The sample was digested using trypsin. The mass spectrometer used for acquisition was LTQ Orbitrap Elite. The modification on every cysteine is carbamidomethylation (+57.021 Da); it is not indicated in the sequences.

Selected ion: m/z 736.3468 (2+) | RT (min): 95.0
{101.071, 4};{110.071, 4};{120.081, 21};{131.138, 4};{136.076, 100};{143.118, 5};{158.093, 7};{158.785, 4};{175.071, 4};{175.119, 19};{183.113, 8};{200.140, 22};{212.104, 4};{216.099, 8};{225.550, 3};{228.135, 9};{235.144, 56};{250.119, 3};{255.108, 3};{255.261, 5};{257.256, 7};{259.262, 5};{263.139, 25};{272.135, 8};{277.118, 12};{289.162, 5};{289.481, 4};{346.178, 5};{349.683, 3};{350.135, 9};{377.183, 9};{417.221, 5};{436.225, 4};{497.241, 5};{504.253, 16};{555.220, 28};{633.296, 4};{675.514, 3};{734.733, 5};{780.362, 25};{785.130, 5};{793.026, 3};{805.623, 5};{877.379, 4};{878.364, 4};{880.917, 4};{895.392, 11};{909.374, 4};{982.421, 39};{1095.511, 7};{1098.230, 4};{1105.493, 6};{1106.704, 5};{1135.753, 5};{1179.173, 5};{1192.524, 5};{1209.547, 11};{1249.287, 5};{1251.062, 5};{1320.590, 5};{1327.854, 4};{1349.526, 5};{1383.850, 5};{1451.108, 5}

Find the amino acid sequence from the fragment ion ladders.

From precursor m/z 736.3468 and charge 2+, the neutral mass comes to 1470.679 Da.

y ions in order from the C-terminus, measured from water plus a proton (19.018):
y1 175.119: +156.101 = R
y2 289.162: +114.043 = N
y3 417.221: +128.059 = Q
y4 504.253: +87.032 = S
y5 633.296: +129.043 = E
y6 780.362: +147.066 = F
y7 895.392: +115.030 = D
y8 982.421: +87.029 = S
y9 1095.511: +113.090 = L/I
y10 1209.547: +114.036 = N
Beyond the last y ion, up to the whole peptide (MH+): 262.14 = a mass that would fit V + Y

b series, reading in from the N-terminus, initial value a proton (1.007):
b2 263.139: +262.132 = a mass that would fit V + Y
b3 377.183: +114.044 = N

Result: (262.132 Da)NLSDFESQNR, incomplete where a mass is shown. L is written for L/I.

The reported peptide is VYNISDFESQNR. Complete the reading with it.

262.132 Da is VY, whose residues add up to 262.132.
Peptide mass: 1470.674 Da (calculated).

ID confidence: very high
Labelled peaks:
m/z 101.071: immonium Q
m/z 120.081: immonium F
m/z 136.076: immonium Y
m/z 158.093: y1-NH3+
m/z 175.119: y1+
m/z 200.140: int(NI-CO)
m/z 216.099: int(SQ)
m/z 228.135: int(NI)
m/z 235.144: a2+
m/z 263.139: b2+
m/z 272.135: y2-NH3+
m/z 277.118: int(FE)
m/z 289.162: y2+
m/z 350.135: int(SDF)
m/z 377.183: b3+
m/z 417.221: y3+
m/z 504.253: y4+
m/z 633.296: y5+
m/z 780.362: y6+
m/z 877.379: y7-H2O+
m/z 878.364: y7-NH3+
m/z 895.392: y7+
m/z 982.421: y8+
m/z 1095.511: y9+
m/z 1192.524: y10-NH3+
m/z 1209.547: y10+